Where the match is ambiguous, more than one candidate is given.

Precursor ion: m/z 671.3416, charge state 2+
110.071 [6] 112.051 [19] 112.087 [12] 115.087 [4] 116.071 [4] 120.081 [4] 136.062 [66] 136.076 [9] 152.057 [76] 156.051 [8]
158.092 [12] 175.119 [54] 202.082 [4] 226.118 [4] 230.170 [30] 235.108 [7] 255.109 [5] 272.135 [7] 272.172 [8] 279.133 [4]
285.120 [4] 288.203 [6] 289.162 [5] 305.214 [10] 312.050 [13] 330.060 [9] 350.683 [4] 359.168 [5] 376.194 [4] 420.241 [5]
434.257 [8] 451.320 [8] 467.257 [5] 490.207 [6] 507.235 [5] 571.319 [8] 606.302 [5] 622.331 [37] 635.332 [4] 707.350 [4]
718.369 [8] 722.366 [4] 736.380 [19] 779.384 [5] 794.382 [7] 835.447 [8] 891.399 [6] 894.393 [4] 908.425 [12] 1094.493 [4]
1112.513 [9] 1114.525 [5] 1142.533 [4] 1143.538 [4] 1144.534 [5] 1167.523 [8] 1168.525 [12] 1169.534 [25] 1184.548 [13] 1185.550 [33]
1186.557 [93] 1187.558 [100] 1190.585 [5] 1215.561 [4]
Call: (tmtpro)-ENSTVMSNR (confidence 99%)
Molecular formula: C47[13C]7H93N15[15N]2O20S; Precursor mass error: +0.6 ppm; Bonds covered: 8 of 8; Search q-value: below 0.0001; Taxon: Homo sapiens
Peak labels: 175.12 -> y1+, 289.16 -> y2+, 376.19 -> y3+, 507.24 -> y4+, 606.30 -> y5+, 707.35 -> y6+, 794.38 -> y7+, 908.43 -> y8+, 434.26 -> b1+, 635.33 -> b3+, 736.38 -> b4+, 835.45 -> b5+, 158.09 -> y1-NH3+, 272.14 -> y2-NH3+, 359.17 -> y3-NH3+, 490.21 -> y4-NH3+, 891.40 -> y8-NH3+, 718.37 -> b4-H2O+, 112.09 -> immonium R-NH3, 305.21 -> cleaved tag

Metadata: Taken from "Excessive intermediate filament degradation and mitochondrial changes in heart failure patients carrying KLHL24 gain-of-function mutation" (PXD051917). Taxon: Homo sapiens. Protease used: trypsin. Instrument and fragmentation method: Orbitrap Exploris 480, HCD.